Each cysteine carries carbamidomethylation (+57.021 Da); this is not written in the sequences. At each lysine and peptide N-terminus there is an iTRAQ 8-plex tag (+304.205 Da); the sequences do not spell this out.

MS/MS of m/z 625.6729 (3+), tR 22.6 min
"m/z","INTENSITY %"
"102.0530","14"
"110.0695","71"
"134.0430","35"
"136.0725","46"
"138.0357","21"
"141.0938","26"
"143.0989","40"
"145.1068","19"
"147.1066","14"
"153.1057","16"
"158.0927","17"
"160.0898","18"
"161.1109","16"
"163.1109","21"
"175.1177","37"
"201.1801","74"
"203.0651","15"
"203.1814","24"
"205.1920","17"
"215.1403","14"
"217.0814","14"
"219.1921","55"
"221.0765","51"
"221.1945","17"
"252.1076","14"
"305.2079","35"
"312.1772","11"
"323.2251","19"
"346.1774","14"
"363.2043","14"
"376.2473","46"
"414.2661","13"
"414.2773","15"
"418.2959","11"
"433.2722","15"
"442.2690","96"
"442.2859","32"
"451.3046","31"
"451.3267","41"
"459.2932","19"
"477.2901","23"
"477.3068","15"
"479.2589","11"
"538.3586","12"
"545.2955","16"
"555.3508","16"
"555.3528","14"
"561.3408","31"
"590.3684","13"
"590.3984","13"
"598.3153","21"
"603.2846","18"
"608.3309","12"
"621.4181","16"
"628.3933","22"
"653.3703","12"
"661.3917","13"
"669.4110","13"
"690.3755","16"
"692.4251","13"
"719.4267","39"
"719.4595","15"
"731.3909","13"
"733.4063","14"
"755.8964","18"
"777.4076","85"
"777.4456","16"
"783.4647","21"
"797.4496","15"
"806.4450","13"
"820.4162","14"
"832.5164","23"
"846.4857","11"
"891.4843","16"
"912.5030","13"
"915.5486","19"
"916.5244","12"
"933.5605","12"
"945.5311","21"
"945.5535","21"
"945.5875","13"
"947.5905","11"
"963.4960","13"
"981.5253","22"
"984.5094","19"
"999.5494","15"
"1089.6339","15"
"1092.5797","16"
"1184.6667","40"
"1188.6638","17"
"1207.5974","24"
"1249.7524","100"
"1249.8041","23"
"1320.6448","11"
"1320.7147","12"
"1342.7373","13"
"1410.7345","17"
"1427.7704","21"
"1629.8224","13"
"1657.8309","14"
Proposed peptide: HILDESVSEVVTSR [99%]
Chemical formula: C73[13C]7H135N22[15N]O28
Backbone bonds with an ion: 11 of 13
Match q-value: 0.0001
Neutral mass: 1873.997 Da
Residues whose order the peaks leave open: T12-S13
Labelled peaks: 175.1177 = y1 +R | 363.2043 = y3 +TS | 561.3408 = y5 +VV | 690.3755 = y6 +E | 777.4076 = y7 +S | 963.4960 = y9 +SV | 1207.5974 = y11 +DE | 1320.6448 = y12 +L | 442.2690 = b1 +H | 555.3528 = b2 +I | 783.4647 = b4 +LD | 912.5030 = b5 +E | 999.5494 = b6 +S | 158.0927 = y1-NH3 | 346.1774 = y3-NH3 | 981.5253 = b6-H2O | 414.2773 = a1 | 110.0695 = imm H

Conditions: The sample is from Arachis hypogaea. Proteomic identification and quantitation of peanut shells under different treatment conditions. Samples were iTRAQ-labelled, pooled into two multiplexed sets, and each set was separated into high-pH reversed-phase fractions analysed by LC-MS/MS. The sample: run type: fraction series; material: shell; extract: high-pH reversed-phase peptide fraction; itraq channels: mixed treatment conditions. Digestion was done with trypsin. Acquisition was done on TripleTOF 5600.